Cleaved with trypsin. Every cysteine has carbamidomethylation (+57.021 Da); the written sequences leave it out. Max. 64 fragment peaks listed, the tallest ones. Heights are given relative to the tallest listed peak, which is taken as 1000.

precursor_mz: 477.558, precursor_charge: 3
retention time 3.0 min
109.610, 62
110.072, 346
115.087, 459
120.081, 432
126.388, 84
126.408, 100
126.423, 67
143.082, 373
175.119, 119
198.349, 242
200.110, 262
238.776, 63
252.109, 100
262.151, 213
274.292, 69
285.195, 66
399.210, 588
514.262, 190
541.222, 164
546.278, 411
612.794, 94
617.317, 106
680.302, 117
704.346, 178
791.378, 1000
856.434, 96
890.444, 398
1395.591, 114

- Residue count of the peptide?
  13 residues in total.

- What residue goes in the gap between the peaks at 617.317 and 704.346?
  The spacing comes out at 87.029. That corresponds to serine (S), residue mass 87.032.

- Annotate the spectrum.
  110.072	imm H
115.087	a2
120.081	imm F
143.082	b2
175.119	y1
200.110	y3++
252.109	int. NH
262.151	y2
399.210	y3
514.262	y9++
541.222	b5
546.278	y4
617.317	y5
704.346	y6
791.378	y7
890.444	y8

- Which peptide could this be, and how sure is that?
  AAM(ox)NHVSSAFHSR (almost certain)

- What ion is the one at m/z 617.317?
  Identity of m/z 617.317: y5 - the last 5 residues (AFHSR), charge 1+.

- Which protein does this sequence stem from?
  Asparaginase (SMACR_02440, A0A8S8ZSA7), residues 320 to 332.

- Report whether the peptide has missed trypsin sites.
  Missed cleavages: none.